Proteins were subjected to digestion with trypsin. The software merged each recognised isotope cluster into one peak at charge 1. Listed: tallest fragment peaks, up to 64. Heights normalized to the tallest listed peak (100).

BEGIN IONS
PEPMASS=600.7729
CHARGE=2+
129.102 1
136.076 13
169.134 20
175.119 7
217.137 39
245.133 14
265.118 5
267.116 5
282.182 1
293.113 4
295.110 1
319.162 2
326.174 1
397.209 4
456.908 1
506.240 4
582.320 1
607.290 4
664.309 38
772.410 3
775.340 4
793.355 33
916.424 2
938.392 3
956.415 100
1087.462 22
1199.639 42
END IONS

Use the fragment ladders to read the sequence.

The precursor has m/z 600.7729 and charge 2+, which gives a neutral mass of 1199.531 Da.

In the y series, reading runs from the C-terminus and begins at water plus a proton (19.018):
y1 175.119: +156.101 = R
y ion 506.240: +331.121 = a gap that this step does not resolve
y ion 607.290: +101.050 = T
y ion 664.309: +57.019 = G
y ion 793.355: +129.046 = E
y ion 956.415: +163.060 = Y
y ion 1087.462: +131.047 = M
Spacing between the final y ion and MH+: 113.08 = L/I

What the steps support is LMYEGT(331.121 Da)R; they leave the rest open. Any L could be I.

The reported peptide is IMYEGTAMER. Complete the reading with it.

- AME: calculated 331.120, observed 331.121
The whole peptide comes to 1199.531 Da, against 1199.531 measured.

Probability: 99%
Fragment assignments: {"956.42": "y8", "217.14": "a2", "664.31": "y6", "793.36": "y7", "1087.46": "y9", "245.13": "b2", "136.08": "imm(Y)", "175.12": "y1", "265.12": "int. YE-28", "267.12": "int. MY-28", "775.34": "y7-18", "607.29": "y5", "293.11": "int. YE", "506.24": "y4", "295.11": "int. MY"}